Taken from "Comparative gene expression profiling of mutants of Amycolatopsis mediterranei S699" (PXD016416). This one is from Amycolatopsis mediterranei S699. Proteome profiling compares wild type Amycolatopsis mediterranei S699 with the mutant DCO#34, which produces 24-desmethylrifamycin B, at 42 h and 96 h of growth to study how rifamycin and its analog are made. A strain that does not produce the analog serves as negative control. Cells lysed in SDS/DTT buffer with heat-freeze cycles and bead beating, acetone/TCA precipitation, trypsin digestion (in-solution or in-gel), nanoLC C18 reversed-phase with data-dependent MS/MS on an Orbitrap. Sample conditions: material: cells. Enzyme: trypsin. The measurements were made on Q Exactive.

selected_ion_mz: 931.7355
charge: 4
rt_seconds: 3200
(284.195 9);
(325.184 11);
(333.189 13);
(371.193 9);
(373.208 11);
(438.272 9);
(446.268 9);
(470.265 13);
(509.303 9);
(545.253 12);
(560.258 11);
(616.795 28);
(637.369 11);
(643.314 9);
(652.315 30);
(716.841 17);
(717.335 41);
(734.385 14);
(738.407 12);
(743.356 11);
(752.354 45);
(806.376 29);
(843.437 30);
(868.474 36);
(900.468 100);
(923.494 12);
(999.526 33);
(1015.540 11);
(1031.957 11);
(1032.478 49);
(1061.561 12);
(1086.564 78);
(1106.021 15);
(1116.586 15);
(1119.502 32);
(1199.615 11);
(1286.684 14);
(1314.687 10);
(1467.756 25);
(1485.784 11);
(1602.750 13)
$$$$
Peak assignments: 333.189 (y3 +GTR) | 446.268 (y4 +I) | 843.437 (y7 +PNW) | 900.468 (y8 +G) | 999.526 (y9 +V) | 1086.564 (y10 +S) | 1485.784 (y14) | 1061.561 (y21++) | 806.376 (b8) | 1119.502 (b11 +PSE) | 560.258 (b11++) | 616.795 (b12++ +I) | 652.315 (b13++ +A) | 716.841 (b14++ +E) | 752.354 (b15++ +A) | 1602.750 (b16 +V) | 1467.756 (y14-H2O) | 734.385 (y14-H2O++) | 643.314 (b13-H2O++) | 743.356 (b15-H2O++) | 325.184 (internal PAVG) | 371.193 (internal AEAV) | 438.272 (internal PAVGL) | 509.303 (internal PAVGLA)
Match: TGQPGHVEPSEIAEAVPAVGLAQTANISVGPNWIGTR
Est. probability: 0.90
Mods: none | Theoretical neutral mass: 3722.9016 Da | Cleavages seen: 14 of 36 | From protein: DUF3052 domain-containing protein (RAM_10745, A0A9R0NU10) | Protein positions: 96-132 | Neutral mass: 3722.913 Da
Likely co-fragmented peptide: FVSNEGLTFPLLGDPEK (2+, m/z 931.98): 373.208 (y3) | 545.253 (y5) | 868.474 (y8) | 1015.540 (y9) | 1116.586 (y10)